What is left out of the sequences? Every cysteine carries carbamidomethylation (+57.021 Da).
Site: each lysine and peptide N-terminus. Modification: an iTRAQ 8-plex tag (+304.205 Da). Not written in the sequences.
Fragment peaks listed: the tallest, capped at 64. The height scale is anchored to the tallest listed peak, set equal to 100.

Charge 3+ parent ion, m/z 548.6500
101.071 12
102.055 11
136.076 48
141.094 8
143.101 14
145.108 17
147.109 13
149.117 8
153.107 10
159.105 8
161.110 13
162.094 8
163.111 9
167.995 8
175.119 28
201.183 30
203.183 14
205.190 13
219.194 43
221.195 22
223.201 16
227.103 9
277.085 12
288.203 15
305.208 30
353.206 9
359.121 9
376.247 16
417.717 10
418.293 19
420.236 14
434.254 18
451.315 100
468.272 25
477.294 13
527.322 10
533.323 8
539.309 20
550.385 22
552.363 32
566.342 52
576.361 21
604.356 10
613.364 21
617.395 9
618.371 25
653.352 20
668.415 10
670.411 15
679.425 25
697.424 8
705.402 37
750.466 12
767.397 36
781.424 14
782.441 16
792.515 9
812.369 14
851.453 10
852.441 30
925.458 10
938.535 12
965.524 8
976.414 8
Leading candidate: ATVEM(+15.99)LIDK
P(correct): 0.99
Other contenders: nothing close
Explained intensity: 31% | Cleavages seen: 8 of 8 | Taxon: Phaeodactylum tricornutum | Measured neutral mass: 1642.928 Da
What each peak is:
| m/z | ion |
|---|---|
| 102.055 | immonium E |
| 305.208 | intact tag |
| 376.247 | b1 |
| 451.315 | y1 |
| 477.294 | b2 |
| 527.322 | prec-CH4SO+++ |
| 566.342 | y2 |
| 576.361 | b3 |
| 679.425 | y3 |
| 705.402 | b4 |
| 792.515 | y4 |
| 852.441 | b5 |
| 965.524 | b6 |

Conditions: Species of origin: Phaeodactylum tricornutum. Recorded for this sample: material: cells. The proteins were cleaved with trypsin. Source instrument: LTQ Orbitrap Velos.